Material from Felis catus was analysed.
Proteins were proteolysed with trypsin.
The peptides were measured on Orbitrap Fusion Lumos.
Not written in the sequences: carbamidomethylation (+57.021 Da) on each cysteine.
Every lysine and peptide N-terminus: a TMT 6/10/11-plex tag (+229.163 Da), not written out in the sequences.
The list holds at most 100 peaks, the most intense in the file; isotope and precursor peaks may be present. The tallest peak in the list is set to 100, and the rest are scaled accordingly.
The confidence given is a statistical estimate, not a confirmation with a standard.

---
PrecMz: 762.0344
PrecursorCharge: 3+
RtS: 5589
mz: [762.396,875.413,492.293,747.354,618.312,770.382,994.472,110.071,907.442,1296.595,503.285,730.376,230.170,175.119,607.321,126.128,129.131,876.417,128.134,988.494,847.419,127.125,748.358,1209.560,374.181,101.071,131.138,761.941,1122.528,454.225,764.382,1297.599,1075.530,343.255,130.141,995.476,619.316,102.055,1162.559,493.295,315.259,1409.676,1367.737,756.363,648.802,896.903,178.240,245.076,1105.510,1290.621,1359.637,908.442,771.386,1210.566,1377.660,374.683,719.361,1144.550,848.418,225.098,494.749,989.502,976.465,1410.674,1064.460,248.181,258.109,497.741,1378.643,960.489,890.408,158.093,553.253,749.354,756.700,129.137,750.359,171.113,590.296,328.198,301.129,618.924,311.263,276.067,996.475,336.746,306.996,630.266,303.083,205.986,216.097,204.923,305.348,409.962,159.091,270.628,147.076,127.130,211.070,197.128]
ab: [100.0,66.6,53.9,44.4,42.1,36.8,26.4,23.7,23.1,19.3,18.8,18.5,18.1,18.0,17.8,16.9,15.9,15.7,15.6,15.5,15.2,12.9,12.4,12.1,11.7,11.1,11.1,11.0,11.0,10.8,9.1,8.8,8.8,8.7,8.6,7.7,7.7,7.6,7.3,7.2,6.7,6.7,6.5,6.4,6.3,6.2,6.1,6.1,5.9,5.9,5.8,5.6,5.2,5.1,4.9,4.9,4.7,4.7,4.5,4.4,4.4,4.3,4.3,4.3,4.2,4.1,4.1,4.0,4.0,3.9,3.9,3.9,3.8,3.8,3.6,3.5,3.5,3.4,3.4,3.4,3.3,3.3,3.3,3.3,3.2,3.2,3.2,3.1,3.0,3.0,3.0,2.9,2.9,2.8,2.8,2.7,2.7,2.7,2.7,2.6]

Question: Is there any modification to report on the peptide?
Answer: No modification to report.

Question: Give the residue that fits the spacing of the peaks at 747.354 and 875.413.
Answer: Delta = 128.059; match: glutamine (Q) (residue mass 128.059).

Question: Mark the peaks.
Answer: 175.119 y1 +R; 492.293 y4 +FGL; 607.321 y5 +D; 770.382 y6 +Y; 907.442 y7 +H; 454.225 y7(2+); 994.472 y8 +S; 497.741 y8(2+); 1122.528 y9 +Q; 1209.560 y10 +S; 1296.595 y11 +S; 648.802 y11(2+); 1409.676 y12 +L; 343.255 b1 +L; 503.285 b2 +C; 618.312 b3 +D; 747.354 b4 +E; 875.413 b5 +Q; 988.494 b6 +L; 1075.530 b7 +S; 1162.559 b8 +S; 1290.621 b9 +Q; 1377.660 b10 +S; 896.903 b13(2+) +HYD; 158.093 y1-17; 328.198 y3-17; 590.296 y5-17; 890.408 y7-17; 976.465 y8-18; 1105.510 y9-17; 553.253 y9-17(2+); 1144.550 b8-18; 1359.637 b10-18; 315.259 a1; 719.361 a4; 847.419 a5; 756.363 prec-17(3+); 171.113 int. GL; 216.097 int. SQ; 225.098 int. SH; 245.076 int. DE; 258.109 int. EQ; 276.067 int. CD; 301.129 int. HY; 101.071 imm(Q); 102.055 imm(E); 110.071 imm(H); 230.170 cleaved tag; 126.128 tag reporter; 127.125 tag reporter; 127.130 tag reporter; 128.134 tag reporter; 129.131 tag reporter; 129.137 tag reporter; 130.141 tag reporter; 131.138 tag reporter; 493.295 y4 13C; 619.316 b3 13C; 748.358 b4 13C; 756.700 prec-17(3+) 13C; 771.386 y6 13C; 848.418 a5 13C; 876.417 b5 13C; 908.442 y7 13C; 989.502 b6 13C; 995.476 y8 13C; 996.475 y8 13C2; 1210.566 y10 13C; 1297.599 y11 13C; 1410.674 y12 13C

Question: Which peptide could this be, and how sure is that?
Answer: LCDEQLSSQSHYDFGLR
Confidence: 0.99
Other contenders: n/a

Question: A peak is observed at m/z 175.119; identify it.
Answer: For m/z 175.119, the assignment is y1: the last residue (R), charge 1+.